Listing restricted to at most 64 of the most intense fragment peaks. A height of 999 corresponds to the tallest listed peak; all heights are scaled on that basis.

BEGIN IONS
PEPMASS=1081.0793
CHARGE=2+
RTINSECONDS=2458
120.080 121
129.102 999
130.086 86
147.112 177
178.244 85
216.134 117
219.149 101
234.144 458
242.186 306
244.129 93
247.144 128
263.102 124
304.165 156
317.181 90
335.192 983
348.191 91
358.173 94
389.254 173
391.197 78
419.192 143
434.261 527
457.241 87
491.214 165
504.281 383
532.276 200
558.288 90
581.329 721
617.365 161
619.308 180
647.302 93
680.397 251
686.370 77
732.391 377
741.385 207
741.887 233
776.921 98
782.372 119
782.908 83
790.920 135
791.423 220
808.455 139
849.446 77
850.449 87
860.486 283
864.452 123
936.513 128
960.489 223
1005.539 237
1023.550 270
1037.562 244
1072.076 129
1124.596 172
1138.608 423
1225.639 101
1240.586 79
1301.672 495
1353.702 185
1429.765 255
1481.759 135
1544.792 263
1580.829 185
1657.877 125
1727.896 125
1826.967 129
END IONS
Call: IKFDLDKYTTQQVFVTSK
Probability correct: 99%
Molecular formula: C100H157N23O30 | Theoretical neutral mass: 2160.1467 Da | Error: -1.2 ppm | Intensity explained: 88% | Bond coverage: 16 of 17 | Observed mass: 2160.144 Da
Marked peaks: 147.112 = y1+; 234.144 = y2+; 335.192 = y3+; 434.261 = y4+; 581.329 = y5+; 680.397 = y6+; 808.455 = y7+; 936.513 = y8+; 1037.562 = y9+; 1138.608 = y10+; 1301.672 = y11+; 1429.765 = y12+; 1544.792 = y13+; 1657.877 = y14+; 960.489 = y16++; 242.186 = b2+; 389.254 = b3+; 504.281 = b4+; 617.365 = b5+; 732.391 = b6+; 860.486 = b7+; 1023.550 = b8+; 1124.596 = b9+; 1225.639 = b10+; 1353.702 = b11+; 1481.759 = b12+; 741.385 = b12++; 1580.829 = b13+; 790.920 = b13++; 1727.896 = b14+; 864.452 = b14++; 1826.967 = b15+; 129.102 = y1-H2O+; 130.086 = y1-NH3+; 216.134 = y2-H2O+; 317.181 = y3-H2O+; 791.423 = y7-NH3+; 1005.539 = b8-H2O+; 1072.076 = prec-H2O++; 219.149 = internal-VF-CO; 244.129 = internal-DK; 247.144 = internal-VF; 263.102 = internal-FD; 348.191 = internal-FVT; 358.173 = internal-TQQ; 391.197 = internal-KFD; 457.241 = internal-TQQV; 491.214 = internal-FDLD; 120.080 = imm(F); 741.887 = b12++ isotope

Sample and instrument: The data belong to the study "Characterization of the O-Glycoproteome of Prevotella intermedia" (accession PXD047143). Sample origin: Prevotella intermedia ATCC 25611 = DSM 20706. Proteolysis: trypsin. Instrument: Orbitrap Fusion Lumos.